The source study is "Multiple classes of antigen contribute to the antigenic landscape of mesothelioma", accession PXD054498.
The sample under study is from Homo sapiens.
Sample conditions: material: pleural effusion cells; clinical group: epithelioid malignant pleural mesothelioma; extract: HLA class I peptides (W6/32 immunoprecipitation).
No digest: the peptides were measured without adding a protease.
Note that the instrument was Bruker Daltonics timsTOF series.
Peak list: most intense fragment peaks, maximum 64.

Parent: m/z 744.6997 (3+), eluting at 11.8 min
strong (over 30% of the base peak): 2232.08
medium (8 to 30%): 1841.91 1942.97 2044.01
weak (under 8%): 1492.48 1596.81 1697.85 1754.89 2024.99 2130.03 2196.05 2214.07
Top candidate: TSTTSGTGHNQTRALRASESGI - probable, 90%
Modifications: none
Formula: C88H150N32O36
Mass error: -5.3 ppm
Bond coverage: 6 of 21
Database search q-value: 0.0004
Neutral mass: 2231.077 Da
Stretches of unproven order: T1-T3, G8-S20, G21-I22
Fragment annotation: {"1596.81": "y15", "1697.85": "y16", "1754.89": "y17", "1841.91": "y18", "1942.97": "y19", "2044.01": "b20", "2232.08": "precursor"}